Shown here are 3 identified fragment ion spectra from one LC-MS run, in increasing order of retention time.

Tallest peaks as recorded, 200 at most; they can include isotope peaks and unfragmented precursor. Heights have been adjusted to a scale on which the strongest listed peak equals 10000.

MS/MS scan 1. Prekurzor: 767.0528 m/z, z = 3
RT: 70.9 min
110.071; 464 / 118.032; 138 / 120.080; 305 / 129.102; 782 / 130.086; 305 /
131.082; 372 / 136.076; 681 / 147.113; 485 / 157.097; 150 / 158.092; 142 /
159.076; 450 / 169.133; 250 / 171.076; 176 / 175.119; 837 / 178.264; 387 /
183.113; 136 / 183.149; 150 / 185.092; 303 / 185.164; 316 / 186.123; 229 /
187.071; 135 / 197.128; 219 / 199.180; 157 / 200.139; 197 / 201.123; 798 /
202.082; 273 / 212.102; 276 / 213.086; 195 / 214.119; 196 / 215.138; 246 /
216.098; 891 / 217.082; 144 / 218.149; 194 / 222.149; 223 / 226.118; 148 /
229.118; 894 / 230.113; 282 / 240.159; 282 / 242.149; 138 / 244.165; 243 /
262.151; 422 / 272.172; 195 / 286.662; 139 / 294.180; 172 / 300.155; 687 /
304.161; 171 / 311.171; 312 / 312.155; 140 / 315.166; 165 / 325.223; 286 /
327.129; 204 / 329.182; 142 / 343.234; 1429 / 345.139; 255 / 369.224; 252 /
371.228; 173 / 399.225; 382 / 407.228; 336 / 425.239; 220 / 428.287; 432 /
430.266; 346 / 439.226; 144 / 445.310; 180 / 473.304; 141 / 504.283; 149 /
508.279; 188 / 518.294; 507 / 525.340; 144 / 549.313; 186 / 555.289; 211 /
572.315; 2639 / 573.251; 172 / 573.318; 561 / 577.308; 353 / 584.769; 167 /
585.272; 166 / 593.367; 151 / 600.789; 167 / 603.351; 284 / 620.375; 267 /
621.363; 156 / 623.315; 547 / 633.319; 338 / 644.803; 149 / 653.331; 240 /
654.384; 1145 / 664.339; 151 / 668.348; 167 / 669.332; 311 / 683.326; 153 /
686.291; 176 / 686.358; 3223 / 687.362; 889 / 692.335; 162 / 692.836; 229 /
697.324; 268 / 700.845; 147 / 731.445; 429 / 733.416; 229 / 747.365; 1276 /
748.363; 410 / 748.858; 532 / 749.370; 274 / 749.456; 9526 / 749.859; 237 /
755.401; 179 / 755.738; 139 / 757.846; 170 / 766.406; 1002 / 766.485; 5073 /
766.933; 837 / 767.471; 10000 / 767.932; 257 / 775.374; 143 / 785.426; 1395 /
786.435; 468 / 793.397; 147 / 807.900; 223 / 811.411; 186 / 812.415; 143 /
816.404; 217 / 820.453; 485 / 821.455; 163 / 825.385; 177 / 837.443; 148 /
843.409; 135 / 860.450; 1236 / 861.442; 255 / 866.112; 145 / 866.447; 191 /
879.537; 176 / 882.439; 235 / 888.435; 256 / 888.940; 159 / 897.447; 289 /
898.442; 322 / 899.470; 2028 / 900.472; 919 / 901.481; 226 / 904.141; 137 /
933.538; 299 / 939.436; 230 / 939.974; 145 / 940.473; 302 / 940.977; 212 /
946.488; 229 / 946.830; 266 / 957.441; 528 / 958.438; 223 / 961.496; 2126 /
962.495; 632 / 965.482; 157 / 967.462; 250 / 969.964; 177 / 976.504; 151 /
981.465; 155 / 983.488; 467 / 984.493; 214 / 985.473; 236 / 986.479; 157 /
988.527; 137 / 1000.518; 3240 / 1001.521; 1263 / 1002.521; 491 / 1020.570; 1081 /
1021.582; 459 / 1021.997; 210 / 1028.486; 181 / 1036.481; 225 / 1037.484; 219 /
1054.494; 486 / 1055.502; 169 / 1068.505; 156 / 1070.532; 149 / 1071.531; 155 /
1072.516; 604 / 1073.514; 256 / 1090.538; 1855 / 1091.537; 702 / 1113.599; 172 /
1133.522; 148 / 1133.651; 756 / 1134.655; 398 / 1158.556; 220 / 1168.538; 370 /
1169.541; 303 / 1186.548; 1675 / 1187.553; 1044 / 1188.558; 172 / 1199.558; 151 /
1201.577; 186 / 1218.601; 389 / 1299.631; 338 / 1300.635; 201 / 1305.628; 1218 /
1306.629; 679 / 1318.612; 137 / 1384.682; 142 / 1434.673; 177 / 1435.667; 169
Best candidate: SAAPIHSFSSSNITNVNPNVSR, probability 99%
Molecular formula: C97H155N31O34; Share of listed intensity explained: 31%; Bonds covered: 16 of 21; Taxon: Saccharomyces cerevisiae; Order not shown by the fragments: S1-A2, P4-H6, S11-N12, P18-N19
Annotation:
H immonium: 110.071
F immonium: 120.080
a(2): 131.082
y(1)-NH3: 158.092
b(2): 159.076
y(1): 175.119
b(3)-H2O: 212.102
b(3): 230.113
y(2): 262.151
y(5)++: 286.662
int VNP: 311.171
int SNI: 315.166
int NIT: 329.182
a(6): 549.313
y(5)-NH3: 555.289
y(5): 572.315
y(5) iso1: 573.318
b(6): 577.308
b(12)-H2O++: 584.769
b(12)-H2O++ iso1: 585.272
b(7): 664.339
y(6)-H2O: 668.348
y(6)-NH3: 669.332
y(6): 686.358
y(6) iso1: 687.362
b(14)-NH3++: 692.335
b(14)-NH3++ iso1: 692.836
b(14)++: 700.845
b(15)-H2O++: 748.858
y(7): 785.426
y(7) iso1: 786.435
b(8)-H2O: 793.397
b(8): 811.411
b(8) iso1: 812.415
y(8)-NH3: 882.439
b(9): 898.442
y(8): 899.470
y(8) iso1: 900.472
y(8) iso2: 901.481
b(10)-H2O: 967.462
b(19)++: 969.964
y(9)-NH3: 983.488
y(9)-NH3 iso1: 984.493
b(10): 985.473
b(10) iso1: 986.479
y(9): 1000.518
y(9) iso1: 1001.521
y(9) iso2: 1002.521
b(11)-H2O: 1054.494
b(11)-H2O iso1: 1055.502
y(10): 1113.599
a(12): 1158.556
b(12)-H2O: 1168.538
b(12)-H2O iso1: 1169.541
b(12): 1186.548
b(12) iso1: 1187.553
b(12) iso2: 1188.558
b(13): 1299.631
b(13) iso1: 1300.635
y(13)-NH3: 1384.682

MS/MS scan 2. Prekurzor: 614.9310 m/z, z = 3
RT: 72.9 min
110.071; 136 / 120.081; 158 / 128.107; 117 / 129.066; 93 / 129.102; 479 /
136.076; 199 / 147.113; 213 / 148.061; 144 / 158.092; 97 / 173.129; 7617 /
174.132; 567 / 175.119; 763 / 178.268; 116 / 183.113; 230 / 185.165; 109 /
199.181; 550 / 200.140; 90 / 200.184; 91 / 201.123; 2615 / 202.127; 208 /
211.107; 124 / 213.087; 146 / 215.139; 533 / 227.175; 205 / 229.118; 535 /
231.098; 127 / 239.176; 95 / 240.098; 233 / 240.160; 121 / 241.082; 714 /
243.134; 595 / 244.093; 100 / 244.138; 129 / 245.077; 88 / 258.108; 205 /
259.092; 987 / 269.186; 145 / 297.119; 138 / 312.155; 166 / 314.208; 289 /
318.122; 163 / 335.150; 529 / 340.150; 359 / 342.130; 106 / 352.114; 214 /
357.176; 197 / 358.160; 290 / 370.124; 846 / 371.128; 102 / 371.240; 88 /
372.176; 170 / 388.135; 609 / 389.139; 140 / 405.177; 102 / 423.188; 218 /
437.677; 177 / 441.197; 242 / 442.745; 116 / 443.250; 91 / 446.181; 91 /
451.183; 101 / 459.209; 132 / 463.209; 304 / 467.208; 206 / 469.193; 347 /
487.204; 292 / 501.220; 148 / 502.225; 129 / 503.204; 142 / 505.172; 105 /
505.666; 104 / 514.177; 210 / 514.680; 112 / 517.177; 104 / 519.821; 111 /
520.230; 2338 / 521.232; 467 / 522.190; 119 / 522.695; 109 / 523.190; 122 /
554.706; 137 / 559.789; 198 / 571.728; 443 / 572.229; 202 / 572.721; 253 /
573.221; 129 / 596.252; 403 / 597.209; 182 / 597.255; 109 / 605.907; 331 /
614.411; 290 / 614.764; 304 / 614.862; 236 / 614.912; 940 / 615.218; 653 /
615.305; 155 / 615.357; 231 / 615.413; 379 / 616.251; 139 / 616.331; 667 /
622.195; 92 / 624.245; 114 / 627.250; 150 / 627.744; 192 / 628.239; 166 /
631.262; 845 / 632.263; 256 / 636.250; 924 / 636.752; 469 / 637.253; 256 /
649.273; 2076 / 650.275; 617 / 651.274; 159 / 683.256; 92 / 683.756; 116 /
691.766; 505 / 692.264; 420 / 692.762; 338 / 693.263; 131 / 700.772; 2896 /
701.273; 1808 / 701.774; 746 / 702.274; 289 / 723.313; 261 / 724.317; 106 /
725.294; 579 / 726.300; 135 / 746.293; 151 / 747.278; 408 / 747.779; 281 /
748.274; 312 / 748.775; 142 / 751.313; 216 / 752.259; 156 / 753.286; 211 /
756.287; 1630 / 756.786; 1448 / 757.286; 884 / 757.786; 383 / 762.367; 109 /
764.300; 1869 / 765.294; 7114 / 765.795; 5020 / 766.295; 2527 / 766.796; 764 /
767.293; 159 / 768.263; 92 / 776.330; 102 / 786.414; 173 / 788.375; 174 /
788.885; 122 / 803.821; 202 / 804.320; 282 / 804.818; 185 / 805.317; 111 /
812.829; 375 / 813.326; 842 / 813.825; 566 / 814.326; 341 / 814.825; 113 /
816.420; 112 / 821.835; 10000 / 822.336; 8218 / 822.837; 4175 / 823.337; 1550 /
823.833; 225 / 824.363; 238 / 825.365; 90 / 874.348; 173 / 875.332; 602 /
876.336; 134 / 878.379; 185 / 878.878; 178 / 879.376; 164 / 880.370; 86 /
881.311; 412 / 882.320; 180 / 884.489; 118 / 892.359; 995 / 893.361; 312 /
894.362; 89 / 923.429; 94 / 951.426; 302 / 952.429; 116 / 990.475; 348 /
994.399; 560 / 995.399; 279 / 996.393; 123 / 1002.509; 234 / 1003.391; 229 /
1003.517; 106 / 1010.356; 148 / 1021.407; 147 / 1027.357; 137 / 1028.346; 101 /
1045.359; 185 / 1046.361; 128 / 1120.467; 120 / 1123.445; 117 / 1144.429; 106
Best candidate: SLIEEEVEQDEGQC(cam)R, carrying a sodium ion in place of a proton (+21.982 Da) at an undetermined site, probability 90%
Taxon: Saccharomyces cerevisiae
Annotation:
y(1)-NH3: 158.092
a(2): 173.129
a(2) iso1: 174.132
y(1): 175.119
b(2)-H2O: 183.113
int LI-CO: 199.181
int LI-CO iso1: 200.184
b(2): 201.123
b(2) iso1: 202.127
int VE-H2O: 211.107
int IE-CO: 215.139
int LI: 227.175
int VE: 229.118
int EE-CO: 231.098
int EQ-H2O: 240.098
int EE-H2O: 241.082
int IE: 243.134
int QD: 244.093
int IE iso1: 244.138
int DE: 245.077
int EQ: 258.108
int EE: 259.092
b(3): 314.208
y(2)-NH3: 318.122
y(2): 335.150
int VEQ: 357.176
int IEE: 372.176
y(7)-H2O++: 437.677
y(3)-NH3: 446.181
y(3): 463.209
y(4)-NH3: 503.204
y(4): 520.230
y(4) iso1: 521.232
y(10)-H2O++: 627.250
y(10)-NH3++: 627.744
y(5)-H2O: 631.262
y(5)-H2O iso1: 632.263
y(10)++: 636.250
y(10)++ iso1: 636.752
y(10)++ iso2: 637.253
y(5): 649.273
y(5) iso1: 650.275
y(5) iso2: 651.274
y(11)-H2O++: 691.766
y(11)-H2O++ iso1: 692.264
y(11)-H2O++ iso2: 692.762
y(11)-H2O++ iso3: 693.263
y(11)++: 700.772
y(11)++ iso1: 701.273
y(11)++ iso2: 701.774
y(11)++ iso3: 702.274
b(6): 723.313
b(6) iso1: 724.317
y(6)-H2O: 746.293
y(6)-NH3: 747.278
y(6)-NH3 iso1: 748.274
y(12)-H2O++: 756.287
y(12)-H2O++ iso1: 756.786
y(12)-H2O++ iso2: 757.286
y(12)-H2O++ iso3: 757.786
y(6): 764.300
y(12)++: 765.294
y(12)++ iso1: 765.795
y(12)++ iso2: 766.295
y(12)++ iso3: 766.796
y(13)-H2O++: 812.829
y(13)-NH3++: 813.326
y(13)-NH3++ iso1: 813.825
y(13)-NH3++ iso2: 814.326
y(13)-NH3++ iso3: 814.825
y(13)++: 821.835
y(13)++ iso1: 822.336
y(13)++ iso2: 822.837
y(13)++ iso3: 823.337
y(7)-H2O: 874.348
y(7)-NH3: 875.332
y(7)-NH3 iso1: 876.336
y(14)++: 878.379
y(14)++ iso1: 878.878
y(14)++ iso2: 879.376
y(7): 892.359
y(7) iso1: 893.361
y(7) iso2: 894.362
a(8): 923.429
b(8): 951.426
b(8) iso1: 952.429
y(8)-H2O: 1003.391
y(8): 1021.407
y(9): 1120.467

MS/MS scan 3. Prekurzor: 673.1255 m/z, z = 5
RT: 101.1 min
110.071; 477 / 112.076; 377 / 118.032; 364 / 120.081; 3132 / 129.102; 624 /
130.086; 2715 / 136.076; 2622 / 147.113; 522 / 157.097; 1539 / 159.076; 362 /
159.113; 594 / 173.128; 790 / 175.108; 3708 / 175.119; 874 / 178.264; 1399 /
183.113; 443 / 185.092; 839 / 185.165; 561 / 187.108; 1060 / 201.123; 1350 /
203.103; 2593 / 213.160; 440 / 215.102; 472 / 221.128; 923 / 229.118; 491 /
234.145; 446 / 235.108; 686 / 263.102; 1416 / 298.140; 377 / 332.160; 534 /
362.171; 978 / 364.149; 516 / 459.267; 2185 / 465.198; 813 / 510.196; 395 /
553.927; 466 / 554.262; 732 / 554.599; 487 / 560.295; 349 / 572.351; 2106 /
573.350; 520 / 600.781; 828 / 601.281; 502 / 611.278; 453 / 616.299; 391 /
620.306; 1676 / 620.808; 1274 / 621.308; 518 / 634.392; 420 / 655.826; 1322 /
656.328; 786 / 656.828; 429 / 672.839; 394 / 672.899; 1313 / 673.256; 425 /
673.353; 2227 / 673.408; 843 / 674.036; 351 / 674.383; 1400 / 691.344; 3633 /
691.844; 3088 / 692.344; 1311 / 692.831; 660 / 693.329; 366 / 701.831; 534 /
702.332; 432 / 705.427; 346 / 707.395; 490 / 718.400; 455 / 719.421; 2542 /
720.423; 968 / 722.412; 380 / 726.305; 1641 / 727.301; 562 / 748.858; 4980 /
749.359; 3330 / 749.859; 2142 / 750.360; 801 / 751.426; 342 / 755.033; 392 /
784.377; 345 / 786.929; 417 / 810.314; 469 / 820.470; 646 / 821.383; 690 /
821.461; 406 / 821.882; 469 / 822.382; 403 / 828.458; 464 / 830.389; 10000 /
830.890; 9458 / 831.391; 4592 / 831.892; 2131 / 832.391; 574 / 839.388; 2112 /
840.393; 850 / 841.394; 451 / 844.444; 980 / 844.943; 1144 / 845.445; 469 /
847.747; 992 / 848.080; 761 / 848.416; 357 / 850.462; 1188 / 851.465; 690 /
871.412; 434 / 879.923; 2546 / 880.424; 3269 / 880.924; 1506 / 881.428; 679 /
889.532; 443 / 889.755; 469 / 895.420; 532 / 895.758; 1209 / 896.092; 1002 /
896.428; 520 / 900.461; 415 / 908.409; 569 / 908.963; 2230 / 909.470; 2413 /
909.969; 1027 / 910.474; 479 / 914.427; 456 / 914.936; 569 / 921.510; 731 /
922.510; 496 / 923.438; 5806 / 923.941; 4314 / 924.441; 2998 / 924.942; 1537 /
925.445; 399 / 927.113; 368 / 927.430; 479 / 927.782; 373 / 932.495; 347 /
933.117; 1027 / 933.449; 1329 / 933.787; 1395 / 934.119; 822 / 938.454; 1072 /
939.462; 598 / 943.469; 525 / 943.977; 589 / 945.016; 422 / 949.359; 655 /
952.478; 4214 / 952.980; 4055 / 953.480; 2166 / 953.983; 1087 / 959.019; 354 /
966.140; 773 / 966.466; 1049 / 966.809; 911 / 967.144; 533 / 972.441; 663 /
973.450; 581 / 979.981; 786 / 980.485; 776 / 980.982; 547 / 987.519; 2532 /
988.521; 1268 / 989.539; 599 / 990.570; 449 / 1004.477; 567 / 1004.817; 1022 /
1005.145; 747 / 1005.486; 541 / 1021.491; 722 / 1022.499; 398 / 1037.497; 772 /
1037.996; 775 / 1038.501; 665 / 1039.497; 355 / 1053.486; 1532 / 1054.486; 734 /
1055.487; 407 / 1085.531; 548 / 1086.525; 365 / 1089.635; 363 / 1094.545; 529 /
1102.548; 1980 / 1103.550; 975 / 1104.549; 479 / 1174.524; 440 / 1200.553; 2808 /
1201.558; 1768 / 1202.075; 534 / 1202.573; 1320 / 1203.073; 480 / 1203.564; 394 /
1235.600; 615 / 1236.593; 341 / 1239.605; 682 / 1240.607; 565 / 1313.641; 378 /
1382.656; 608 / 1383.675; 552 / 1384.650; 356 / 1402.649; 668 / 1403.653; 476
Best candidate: TTFDVLGSHSELDISVYDAAHDHMFLGQVR at M+1, probability 99%
Molecular formula: C148H222N40O48S; Share of listed intensity explained: 65%; Bonds covered: 22 of 29; Taxon: Saccharomyces cerevisiae; Order not shown by the fragments: G7-H9, S10-L12, G27-V29
Annotation:
H immonium: 110.071
F immonium: 120.081
Y immonium: 136.076
int SV-CO: 159.113
int IS-CO: 173.128
a(2): 175.108
y(1): 175.119
int IS-H2O: 183.113
b(2)-H2O: 185.092
int VL-CO: 185.165
int SV: 187.108
int IS: 201.123
b(2): 203.103
int VL: 213.160
int DV: 215.102
int LD: 229.118
int FD-CO: 235.108
int FD: 263.102
b(3)-H2O: 332.160
int FDV: 362.171
int TFD: 364.149
y(4): 459.267
b(4): 465.198
y(14)+++: 553.927
y(14)+++ iso1: 554.262
y(14)+++ iso2: 554.599
y(5): 572.351
y(5) iso1: 573.350
y(10)++: 620.306
y(10)++ iso1: 620.808
y(10)++ iso2: 621.308
y(11)++: 655.826
y(11)++ iso1: 656.328
y(11)++ iso2: 656.828
y(12)++: 691.344
y(12)++ iso1: 691.844
y(12)++ iso2: 692.344
b(13)++: 701.831
b(13)++ iso1: 702.332
y(6): 719.421
y(6) iso1: 720.423
y(13)++: 748.858
y(13)++ iso1: 749.359
y(13)++ iso2: 749.859
y(13)++ iso3: 750.360
y(14)-H2O++: 821.383
y(14)-H2O++ iso1: 821.882
y(14)-H2O++ iso2: 822.382
y(14)++: 830.389
y(14)++ iso1: 830.890
y(14)++ iso2: 831.391
y(14)++ iso3: 831.892
y(7): 850.462
y(7) iso1: 851.465
y(15)-NH3++: 871.412
y(15)++: 879.923
y(15)++ iso1: 880.424
y(15)++ iso2: 880.924
y(15)++ iso3: 881.428
y(24)+++: 895.420
y(24)+++ iso1: 895.758
y(24)+++ iso2: 896.092
y(24)+++ iso3: 896.428
y(16)-H2O++: 914.427
y(16)-H2O++ iso1: 914.936
y(16)++: 923.438
y(16)++ iso1: 923.941
y(16)++ iso2: 924.441
y(16)++ iso3: 924.942
y(25)+++: 933.117
y(25)+++ iso1: 933.449
y(25)+++ iso2: 933.787
y(25)+++ iso3: 934.119
y(26)+++: 966.140
y(26)+++ iso1: 966.466
y(26)+++ iso2: 966.809
y(26)+++ iso3: 967.144
y(17)++: 979.981
y(17)++ iso1: 980.485
y(17)++ iso2: 980.982
y(8): 987.519
y(8) iso1: 988.521
y(27)+++: 1004.477
y(27)+++ iso1: 1004.817
y(27)+++ iso2: 1005.145
y(27)+++ iso3: 1005.486
y(18)++: 1037.497
y(18)++ iso1: 1037.996
y(18)++ iso2: 1038.501
y(9): 1102.548
y(9) iso1: 1103.550
y(9) iso2: 1104.549
y(21)++: 1202.075
y(21)++ iso1: 1202.573
y(21)++ iso2: 1203.073
y(10): 1239.605
y(10) iso1: 1240.607
b(13)-H2O: 1384.650
b(13): 1402.649
b(13) iso1: 1403.653

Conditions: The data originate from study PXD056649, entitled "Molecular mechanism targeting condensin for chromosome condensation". Sample source (organism): Saccharomyces cerevisiae. Purified proteins crosslinked with BS3 (or EDC/NHS), resolved by SDS-PAGE, bands reduced, alkylated, digested with GluC plus trypsin or trypsin only; EASY-Spray 50 cm C18 nanoLC, Orbitrap Fusion Lumos, high/high MS and MS2 in Orbitrap. Recorded for this sample: material: recombinant full-length Sgo1 with condensin holo-complex; treatment: BS3 crosslinking; extract: gel band, GluC then trypsin digest. The digesting enzyme was trypsin. The instrument in this experiment was Orbitrap Fusion Lumos.